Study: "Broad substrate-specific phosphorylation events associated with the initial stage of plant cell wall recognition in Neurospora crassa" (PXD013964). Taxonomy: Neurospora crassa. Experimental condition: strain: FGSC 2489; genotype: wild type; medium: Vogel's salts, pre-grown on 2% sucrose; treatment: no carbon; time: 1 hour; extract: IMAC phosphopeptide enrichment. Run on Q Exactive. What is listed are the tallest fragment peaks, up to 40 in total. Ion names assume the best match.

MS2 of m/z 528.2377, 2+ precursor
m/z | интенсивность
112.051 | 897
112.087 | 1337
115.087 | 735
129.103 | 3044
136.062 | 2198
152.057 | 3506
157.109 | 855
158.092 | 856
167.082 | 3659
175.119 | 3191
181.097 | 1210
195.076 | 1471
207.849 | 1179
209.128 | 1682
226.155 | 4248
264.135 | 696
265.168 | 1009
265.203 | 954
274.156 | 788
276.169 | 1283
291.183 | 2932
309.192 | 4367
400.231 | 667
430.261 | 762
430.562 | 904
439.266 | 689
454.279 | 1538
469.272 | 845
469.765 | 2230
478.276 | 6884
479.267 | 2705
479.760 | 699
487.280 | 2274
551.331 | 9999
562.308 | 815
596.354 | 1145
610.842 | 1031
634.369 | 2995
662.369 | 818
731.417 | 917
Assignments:
175.12 → y1 +R
226.16 → b2 +KP
157.11 → y1-H2O
158.09 → y1-NH3
454.28 → y4-H3PO4
551.33 → y5-H3PO4
276.17 → y5-H3PO4++
209.13 → b2-NH3
309.19 → b3-H3PO4
479.27 → precursor-H3PO4++
112.09 → R-NH3 immonium
Peptide call: KPT(ph)PPIS(ph)R
Conf.: firm
Modifications: phosphorylation on T3 and phosphorylation on S7; Chemical formula: C40H72N12O17P2; Precursor error: -0.5 ppm; Share of listed intensity explained: 40%; Bond coverage: 2 of 7; Observed mass: 1054.461 Da